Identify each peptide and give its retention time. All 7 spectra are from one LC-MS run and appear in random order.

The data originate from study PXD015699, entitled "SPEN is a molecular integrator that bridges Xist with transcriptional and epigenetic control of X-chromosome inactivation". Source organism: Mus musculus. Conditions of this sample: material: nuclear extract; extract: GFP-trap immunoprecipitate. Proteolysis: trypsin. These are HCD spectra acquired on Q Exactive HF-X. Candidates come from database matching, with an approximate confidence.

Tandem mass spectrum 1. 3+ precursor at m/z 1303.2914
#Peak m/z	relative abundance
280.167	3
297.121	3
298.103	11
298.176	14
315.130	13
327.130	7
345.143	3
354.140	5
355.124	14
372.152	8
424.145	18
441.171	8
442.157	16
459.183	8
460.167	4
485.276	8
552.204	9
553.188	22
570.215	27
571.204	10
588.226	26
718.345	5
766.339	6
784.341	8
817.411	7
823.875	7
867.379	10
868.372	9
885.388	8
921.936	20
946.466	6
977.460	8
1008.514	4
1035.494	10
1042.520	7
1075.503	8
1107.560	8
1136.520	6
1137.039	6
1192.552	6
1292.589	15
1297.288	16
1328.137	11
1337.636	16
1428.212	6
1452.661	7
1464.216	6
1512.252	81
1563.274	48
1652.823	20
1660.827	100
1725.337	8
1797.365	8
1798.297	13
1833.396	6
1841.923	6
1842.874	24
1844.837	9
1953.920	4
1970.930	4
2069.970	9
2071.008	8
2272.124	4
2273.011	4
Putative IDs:
1. QDAGSEPVTPASLAALQSDVQPVGHDYVEEVRNDEGK, probability 99%
Marked peaks:
* 718.345 = y(6)
* 817.411 = y(7) +V
* 946.466 = y(8) +E
* 1075.503 = y(9) +E
* 1337.636 = y(11) +YV
* 1452.661 = y(12) +D
* 823.875 = y(14)²⁺ +GH
* 1842.874 = y(16) +PV
* 921.936 = y(16)²⁺
* 1970.930 = y(17) +Q
* 2069.970 = y(18) +V
* 1035.494 = y(18)²⁺
* 1136.520 = y(20)²⁺ +SD
* 1328.137 = y(24)²⁺
* 1428.212 = y(26)²⁺ +SL
* 1512.252 = y(28)²⁺ +PA
* 1660.827 = y(31)²⁺ +PVT
* 1725.337 = y(32)²⁺ +E
* 1797.365 = y(34)²⁺ +GS
* 315.130 = b(3) +QDA
* 372.152 = b(4) +G
* 459.183 = b(5) +S
* 588.226 = b(6) +E
* 784.341 = b(8) +PV
* 885.388 = b(9) +T
* 1953.920 = y(17)-NH3
* 977.460 = y(17)-NH3²⁺
* 297.121 = b(3)-H2O
* 298.103 = b(3)-NH3
* 354.140 = b(4)-H2O
* 355.124 = b(4)-NH3
* 441.171 = b(5)-H2O
* 442.157 = b(5)-NH3
* 570.215 = b(6)-H2O
* 571.204 = b(6)-NH3
* 766.339 = b(8)-H2O
* 867.379 = b(9)-H2O
* 868.372 = b(9)-NH3
* 1297.288 = p-H2O³⁺
* 280.167 = PVT-H2O internal
* 298.176 = PVT internal
* 345.143 = AGSE internal
Eluted at 73.0 min

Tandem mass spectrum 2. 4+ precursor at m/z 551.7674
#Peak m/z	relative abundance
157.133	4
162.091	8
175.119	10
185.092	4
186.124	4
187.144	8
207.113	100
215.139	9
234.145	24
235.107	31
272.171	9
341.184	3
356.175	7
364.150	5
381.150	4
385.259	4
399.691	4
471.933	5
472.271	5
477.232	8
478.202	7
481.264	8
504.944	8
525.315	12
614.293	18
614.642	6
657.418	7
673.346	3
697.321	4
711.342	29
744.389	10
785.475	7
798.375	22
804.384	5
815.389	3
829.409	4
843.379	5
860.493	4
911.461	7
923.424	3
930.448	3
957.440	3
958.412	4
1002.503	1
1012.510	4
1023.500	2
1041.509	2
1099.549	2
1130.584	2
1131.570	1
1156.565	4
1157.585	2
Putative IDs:
1. SFEPSGKESVGSTLSPHQDSK, probability 99%
Marked peaks:
* 234.145 = y(2) +SK
* 477.232 = y(4) +QD
* 614.293 = y(5) +H
* 711.342 = y(6) +P
* 356.175 = y(6)²⁺
* 798.375 = y(7) +S
* 399.691 = y(7)²⁺
* 911.461 = y(8) +L
* 1012.510 = y(9) +T
* 1099.549 = y(10) +S
* 1156.565 = y(11) +G
* 235.107 = b(2) +SF
* 364.150 = b(3) +E
* 207.113 = a(2)
* 185.092 = PS internal
* 186.124 = GK internal
* 187.144 = TL-CO internal
* 215.139 = TL internal
* 381.150 = HQD internal
* 478.202 = PHQD internal
Eluted at 32.3 min

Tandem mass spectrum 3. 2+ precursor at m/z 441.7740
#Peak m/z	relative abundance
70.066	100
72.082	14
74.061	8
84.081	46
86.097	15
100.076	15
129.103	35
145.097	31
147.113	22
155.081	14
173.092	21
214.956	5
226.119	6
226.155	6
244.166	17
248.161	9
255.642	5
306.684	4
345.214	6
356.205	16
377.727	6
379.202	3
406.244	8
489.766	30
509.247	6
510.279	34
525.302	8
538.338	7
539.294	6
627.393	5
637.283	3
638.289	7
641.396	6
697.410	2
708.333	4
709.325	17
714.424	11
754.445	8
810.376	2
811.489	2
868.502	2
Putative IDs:
1. KPQALPTK, probability 99%
Marked peaks:
* 147.113 = y(1) +K
* 248.161 = y(2) +T
* 345.214 = y(3) +P
* 754.445 = y(7)
* 377.727 = y(7)²⁺
* 226.155 = b(2) +KP
* 538.338 = b(5) +QAL
* 129.103 = y(1)-H2O
* 70.066 = Imm-P
* 74.061 = Imm-T
* 84.081 = Imm-K-NH3
* 86.097 = Imm-L/I
Eluted at 19.0 min

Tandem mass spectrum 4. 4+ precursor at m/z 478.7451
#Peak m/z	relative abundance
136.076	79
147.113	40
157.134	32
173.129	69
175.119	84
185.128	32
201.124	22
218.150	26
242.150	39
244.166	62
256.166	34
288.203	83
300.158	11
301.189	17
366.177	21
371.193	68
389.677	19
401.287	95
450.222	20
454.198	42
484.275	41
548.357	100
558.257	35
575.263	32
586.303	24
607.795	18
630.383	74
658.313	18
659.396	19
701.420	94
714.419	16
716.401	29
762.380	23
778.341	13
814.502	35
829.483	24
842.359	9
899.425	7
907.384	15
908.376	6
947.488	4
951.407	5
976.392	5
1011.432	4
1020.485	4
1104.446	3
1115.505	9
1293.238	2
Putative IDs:
1. NKDDAPHELESQFILR, probability 99%
Marked peaks:
* 175.119 = y(1) +R
* 288.203 = y(2) +L
* 401.287 = y(3) +I
* 548.357 = y(4) +F
* 778.341 = b(7)
* 389.677 = b(7)²⁺
* 907.384 = b(8) +E
* 454.198 = b(8)²⁺
* 1020.485 = b(9) +L
* 575.263 = b(10)²⁺ +E
* 659.396 = y(5)-NH3
Probably co-isolated: AALAIDAIAK (2+, m/z 478.79): y(1) 147.113, y(2) 218.150, b(3) 256.166, y(6) 630.383, y(7) 701.420, y(8) 814.502
Eluted at 51.8 min

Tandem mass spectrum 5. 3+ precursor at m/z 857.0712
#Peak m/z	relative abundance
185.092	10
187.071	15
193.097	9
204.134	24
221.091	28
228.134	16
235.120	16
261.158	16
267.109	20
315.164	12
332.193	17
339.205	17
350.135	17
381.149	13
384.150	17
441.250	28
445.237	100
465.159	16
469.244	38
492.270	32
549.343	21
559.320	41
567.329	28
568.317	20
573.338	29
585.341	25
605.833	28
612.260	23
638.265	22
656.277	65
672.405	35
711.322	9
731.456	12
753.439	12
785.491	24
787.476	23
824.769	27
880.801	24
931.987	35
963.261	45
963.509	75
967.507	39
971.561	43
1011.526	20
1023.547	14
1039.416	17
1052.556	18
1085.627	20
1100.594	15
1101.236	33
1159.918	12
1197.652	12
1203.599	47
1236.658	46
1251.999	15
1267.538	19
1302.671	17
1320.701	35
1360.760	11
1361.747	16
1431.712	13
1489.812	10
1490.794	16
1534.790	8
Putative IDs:
1. EHNFQPGDNVEVCEGELINLQGK, probability 99%
Marked peaks:
* 204.134 = y(2) +GK
* 332.193 = y(3) +Q
* 559.320 = y(5) +NL
* 672.405 = y(6) +I
* 785.491 = y(7) +L
* 971.561 = y(9) +GE
* 1100.594 = y(10) +E
* 1203.599 = y(11) +C
* 1302.671 = y(12) +V
* 1431.712 = y(13) +E
* 267.109 = b(2) +EH
* 381.149 = b(3) +N
* 656.277 = b(5) +FQ
* 1039.416 = b(9)
* 1267.538 = b(11) +VE
* 315.164 = y(3)-NH3
* 638.265 = b(5)-H2O
* 384.150 = PGDN internal
* 612.260 = PGDNVE internal
Eluted at 69.2 min

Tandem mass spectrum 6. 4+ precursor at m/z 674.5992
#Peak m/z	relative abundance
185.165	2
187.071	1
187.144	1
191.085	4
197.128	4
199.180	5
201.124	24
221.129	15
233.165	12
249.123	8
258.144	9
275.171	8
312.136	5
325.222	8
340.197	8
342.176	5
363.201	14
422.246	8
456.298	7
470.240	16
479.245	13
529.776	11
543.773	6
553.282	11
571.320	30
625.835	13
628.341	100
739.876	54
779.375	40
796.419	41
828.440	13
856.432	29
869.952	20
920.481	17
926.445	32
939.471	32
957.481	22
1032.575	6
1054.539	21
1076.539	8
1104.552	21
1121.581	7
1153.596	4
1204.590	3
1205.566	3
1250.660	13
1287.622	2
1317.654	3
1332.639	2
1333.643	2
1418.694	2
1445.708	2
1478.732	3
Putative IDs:
1. RLSVDGPMTFLGGNPVKFPEMFQK, probability 99%
Marked peaks:
* 275.171 = y(2) +QK
* 553.282 = y(4) +MF
* 779.375 = y(6) +PE
* 926.445 = y(7) +F
* 1054.539 = y(8) +K
* 1250.660 = y(10) +PV
* 625.835 = y(10)²⁺
* 739.876 = y(13)²⁺ +GGN
* 796.419 = y(14)²⁺ +L
* 869.952 = y(15)²⁺ +F
* 920.481 = y(16)²⁺ +T
* 571.320 = b(5)
* 628.341 = b(6) +G
* 363.201 = b(7)²⁺ +P
* 856.432 = b(8) +M
* 957.481 = b(9) +T
* 479.245 = b(9)²⁺
* 1104.552 = b(10) +F
* 1445.708 = b(14)
* 258.144 = y(2)-NH3
* 1204.590 = y(22)-H2O²⁺
* 340.197 = b(3)-NH3
* 939.471 = b(9)-H2O
* 470.240 = b(9)-H2O²⁺
* 543.773 = b(10)-H2O²⁺
* 828.440 = a(8)
* 197.128 = PV internal
* 201.124 = LS internal
* 221.129 = TF-CO internal
* 249.123 = TF internal
* 325.222 = PVK internal
* 342.176 = LGGN internal
Eluted at 79.9 min

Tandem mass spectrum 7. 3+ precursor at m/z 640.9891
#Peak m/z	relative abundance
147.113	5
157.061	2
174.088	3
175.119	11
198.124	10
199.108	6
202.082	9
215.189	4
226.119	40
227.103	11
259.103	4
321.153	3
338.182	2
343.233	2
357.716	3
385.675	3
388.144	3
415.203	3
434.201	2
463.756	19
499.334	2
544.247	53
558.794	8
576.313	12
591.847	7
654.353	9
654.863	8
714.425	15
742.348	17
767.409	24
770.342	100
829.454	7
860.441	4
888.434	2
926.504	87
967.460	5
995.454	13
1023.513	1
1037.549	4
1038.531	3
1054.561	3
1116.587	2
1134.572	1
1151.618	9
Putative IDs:
1. RNSGEPEPQPDSQRPVK, probability 99%
Marked peaks:
* 147.113 = y(1) +K
* 343.233 = y(3) +PV
* 499.334 = y(4) +R
* 714.425 = y(6) +SQ
* 357.716 = y(6)²⁺
* 829.454 = y(7) +D
* 926.504 = y(8) +P
* 463.756 = y(8)²⁺
* 1054.561 = y(9) +Q
* 1151.618 = y(10) +P
* 576.313 = y(10)²⁺
* 415.203 = b(4)
* 544.247 = b(5) +E
* 321.153 = b(6)²⁺ +P
* 770.342 = b(7) +E
* 385.675 = b(7)²⁺
* 434.201 = b(8)²⁺ +P
* 995.454 = b(9) +Q
* 742.348 = a(7)
* 967.460 = a(9)
* 174.088 = NS-CO internal
* 198.124 = PQ-CO internal
* 199.108 = EP-CO internal
* 202.082 = NS internal
* 226.119 = PQ internal
* 227.103 = EP internal
* 259.103 = NSG internal
* 388.144 = NSGE internal
Eluted at 20.9 min